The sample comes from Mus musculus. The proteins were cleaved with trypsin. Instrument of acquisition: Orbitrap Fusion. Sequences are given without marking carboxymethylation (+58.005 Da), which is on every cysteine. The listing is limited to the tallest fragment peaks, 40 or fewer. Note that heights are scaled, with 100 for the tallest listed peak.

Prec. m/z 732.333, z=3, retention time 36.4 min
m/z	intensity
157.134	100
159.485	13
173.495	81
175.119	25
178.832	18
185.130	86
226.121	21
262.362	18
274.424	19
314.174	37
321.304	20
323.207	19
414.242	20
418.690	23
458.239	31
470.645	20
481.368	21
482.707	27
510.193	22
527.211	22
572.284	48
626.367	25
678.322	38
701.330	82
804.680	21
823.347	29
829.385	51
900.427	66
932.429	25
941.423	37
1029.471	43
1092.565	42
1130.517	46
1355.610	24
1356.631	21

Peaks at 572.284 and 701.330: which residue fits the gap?
The separation is 129.046, consistent with glutamate (E) at residue mass 129.043.

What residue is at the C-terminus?
Arginine, symbol R.

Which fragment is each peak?
157.13 a(2); 185.13 b(2); 701.33 y(6); 900.43 y(8); 829.39 y(7); 572.28 y(5); 1130.52 y(10); 1029.47 y(9); 678.32 y(12)^2+; 941.42 y(17)^2+; 314.17 b(3); 458.24 y(4); 823.35 b(8)-17; 932.43 y(17)-18^2+; 175.12 y(1); 527.21 int. PEEGN; 226.12 int. PQ

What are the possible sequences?
ALEPEEGNPQTEAQENGPER 99%

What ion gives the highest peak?
m/z 157.134 represents a(2), namely the first 2 residues (AL), charge 1+, minus CO.